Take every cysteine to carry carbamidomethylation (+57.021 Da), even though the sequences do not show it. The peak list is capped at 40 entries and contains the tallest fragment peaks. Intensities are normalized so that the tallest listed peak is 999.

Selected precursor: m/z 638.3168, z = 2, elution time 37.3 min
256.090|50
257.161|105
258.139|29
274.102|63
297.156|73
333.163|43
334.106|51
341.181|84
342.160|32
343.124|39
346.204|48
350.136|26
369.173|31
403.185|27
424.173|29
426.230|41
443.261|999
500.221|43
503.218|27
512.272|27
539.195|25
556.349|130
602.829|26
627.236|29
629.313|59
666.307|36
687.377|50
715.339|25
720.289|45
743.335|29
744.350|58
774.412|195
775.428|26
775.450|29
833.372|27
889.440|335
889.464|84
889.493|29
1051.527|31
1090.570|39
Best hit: GESIDSMIPAQK
P(correct): 0.99
Mods: none
Formula: C53H90N14O20S
Bond coverage: 7 of 11
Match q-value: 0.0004
Matched peaks: 346.204 = y3, 443.261 = y4, 556.349 = y5, 687.377 = y6, 774.412 = y7, 889.440 = y8, 274.102 = b3, 720.289 = b7, 833.372 = b8, 257.161 = y2-H2O, 426.230 = y4-NH3, 256.090 = b3-H2O, 369.173 = b4-H2O, 629.313 = p-H2O^2, 297.156 = int. PAQ, 334.106 = int. DSM

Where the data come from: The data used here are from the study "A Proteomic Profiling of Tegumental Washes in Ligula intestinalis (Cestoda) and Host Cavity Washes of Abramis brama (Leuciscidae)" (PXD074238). Proteolytic enzyme: trypsin. MS/MS acquired on timsTOF Pro.